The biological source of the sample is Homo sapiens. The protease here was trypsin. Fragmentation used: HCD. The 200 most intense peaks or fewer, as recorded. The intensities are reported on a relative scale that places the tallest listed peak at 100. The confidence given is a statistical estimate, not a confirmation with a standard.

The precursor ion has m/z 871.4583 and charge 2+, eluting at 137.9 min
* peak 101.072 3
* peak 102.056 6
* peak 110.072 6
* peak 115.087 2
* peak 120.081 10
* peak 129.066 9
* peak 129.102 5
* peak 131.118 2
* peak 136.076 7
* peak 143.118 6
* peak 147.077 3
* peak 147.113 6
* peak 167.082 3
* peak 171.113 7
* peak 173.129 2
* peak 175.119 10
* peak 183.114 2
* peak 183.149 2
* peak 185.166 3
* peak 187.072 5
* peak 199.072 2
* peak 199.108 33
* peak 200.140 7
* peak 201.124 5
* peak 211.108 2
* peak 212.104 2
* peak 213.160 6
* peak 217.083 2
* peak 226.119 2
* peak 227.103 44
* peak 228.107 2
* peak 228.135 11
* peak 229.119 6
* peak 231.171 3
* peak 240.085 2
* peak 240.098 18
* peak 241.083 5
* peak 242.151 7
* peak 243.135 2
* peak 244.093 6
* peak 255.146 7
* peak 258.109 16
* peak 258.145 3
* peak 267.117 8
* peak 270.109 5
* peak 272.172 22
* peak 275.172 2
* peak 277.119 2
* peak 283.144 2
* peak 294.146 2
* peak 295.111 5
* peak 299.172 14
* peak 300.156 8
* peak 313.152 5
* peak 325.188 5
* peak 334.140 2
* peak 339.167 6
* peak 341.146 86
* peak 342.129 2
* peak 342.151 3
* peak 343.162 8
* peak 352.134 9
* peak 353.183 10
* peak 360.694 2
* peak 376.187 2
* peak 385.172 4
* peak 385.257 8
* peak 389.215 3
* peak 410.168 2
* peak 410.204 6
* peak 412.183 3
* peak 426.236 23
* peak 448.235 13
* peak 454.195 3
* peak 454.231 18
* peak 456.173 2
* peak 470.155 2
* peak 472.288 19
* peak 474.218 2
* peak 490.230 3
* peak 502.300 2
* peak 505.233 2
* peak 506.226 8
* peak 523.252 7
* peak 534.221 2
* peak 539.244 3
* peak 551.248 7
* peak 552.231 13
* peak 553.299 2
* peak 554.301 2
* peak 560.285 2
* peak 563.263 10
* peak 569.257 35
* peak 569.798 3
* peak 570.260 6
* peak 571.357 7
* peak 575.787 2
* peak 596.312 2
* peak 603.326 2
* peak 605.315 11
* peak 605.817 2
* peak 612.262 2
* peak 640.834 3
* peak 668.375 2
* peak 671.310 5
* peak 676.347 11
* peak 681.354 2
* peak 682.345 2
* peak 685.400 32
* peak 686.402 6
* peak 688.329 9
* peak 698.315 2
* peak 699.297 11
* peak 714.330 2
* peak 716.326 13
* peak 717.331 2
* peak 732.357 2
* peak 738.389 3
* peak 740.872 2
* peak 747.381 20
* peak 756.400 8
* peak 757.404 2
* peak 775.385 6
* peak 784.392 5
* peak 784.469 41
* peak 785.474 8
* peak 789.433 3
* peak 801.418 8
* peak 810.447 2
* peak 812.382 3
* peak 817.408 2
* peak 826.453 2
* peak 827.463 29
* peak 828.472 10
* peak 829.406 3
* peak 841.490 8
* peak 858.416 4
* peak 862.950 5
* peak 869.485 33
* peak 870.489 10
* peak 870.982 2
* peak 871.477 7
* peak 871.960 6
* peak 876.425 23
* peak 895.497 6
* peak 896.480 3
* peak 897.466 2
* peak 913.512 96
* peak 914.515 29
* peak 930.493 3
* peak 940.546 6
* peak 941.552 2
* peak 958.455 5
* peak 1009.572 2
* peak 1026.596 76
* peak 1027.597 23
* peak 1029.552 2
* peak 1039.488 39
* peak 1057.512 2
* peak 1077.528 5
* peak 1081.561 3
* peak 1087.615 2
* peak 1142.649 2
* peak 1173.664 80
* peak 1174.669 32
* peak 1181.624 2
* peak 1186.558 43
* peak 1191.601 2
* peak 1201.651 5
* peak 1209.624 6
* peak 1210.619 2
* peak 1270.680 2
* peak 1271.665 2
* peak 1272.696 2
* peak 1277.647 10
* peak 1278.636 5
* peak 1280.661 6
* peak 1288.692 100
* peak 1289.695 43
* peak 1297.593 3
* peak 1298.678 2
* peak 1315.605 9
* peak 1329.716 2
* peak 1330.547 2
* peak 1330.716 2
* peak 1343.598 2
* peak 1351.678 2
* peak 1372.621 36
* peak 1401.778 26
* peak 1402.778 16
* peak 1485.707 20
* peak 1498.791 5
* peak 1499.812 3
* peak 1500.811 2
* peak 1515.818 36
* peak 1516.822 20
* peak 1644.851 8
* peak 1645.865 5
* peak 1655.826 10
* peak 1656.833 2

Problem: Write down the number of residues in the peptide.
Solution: It contains 15 residues.

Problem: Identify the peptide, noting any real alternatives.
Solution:
#1 PENLDFIEVNVSLPR, probability 0.99

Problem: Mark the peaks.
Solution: 102.056 is Imm-E, 120.081 is Imm-F, 173.129 is int(SL-CO), 175.119 is y1, 183.114 is int(SL-H2O), 199.108 is a2, 200.140 is int(NL-CO), 201.124 is int(SL), 227.103 is b2, 228.107 is b2 M+1, 228.135 is int(NL), 229.119 is int(LD), 243.135 is int(IE), 244.093 is int(EN), 255.146 is y2-NH3, 272.172 is y2, 313.152 is a3, 341.146 is b3, 342.151 is b3 M+1, 343.162 is int(NLD), 376.187 is int(LDF), 385.257 is y3, 426.236 is a4, 454.231 is b4, 472.288 is y4, 490.230 is int(NLDF), 505.233 is int(DFIE), 551.248 is b5-H2O, 552.231 is b5-NH3, 569.257 is b5, 570.260 is b5 M+1, 571.357 is y5, 668.375 is y6-NH3, 685.400 is y6, 686.402 is y6 M+1, 688.329 is a6, 698.315 is b6-H2O, 699.297 is b6-NH3, 716.326 is b6, 717.331 is b6 M+1, 784.469 is y7, 785.474 is y7 M+1, 801.418 is a7, 812.382 is b7-NH3, 829.406 is b7, 862.950 is p-NH3++, 895.497 is y8-H2O, 896.480 is y8-NH3, 913.512 is y8, 914.515 is y8 M+1, 958.455 is b8, 1009.572 is y9-NH3, 1026.596 is y9, 1027.597 is y9 M+1, 1173.664 is y10, 1174.669 is y10 M+1, 1270.680 is y11-H2O, 1271.665 is y11-NH3, 1288.692 is y11, 1289.695 is y11 M+1, 1401.778 is y12, 1402.778 is y12 M+1, 1498.791 is y13-NH3, 1515.818 is y13, 1516.822 is y13 M+1, 1644.851 is y14, 1645.865 is y14 M+1

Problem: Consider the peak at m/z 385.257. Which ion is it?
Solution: The peak at m/z 385.257 belongs to y3, i.e. the last 3 residues (LPR), charge 1+.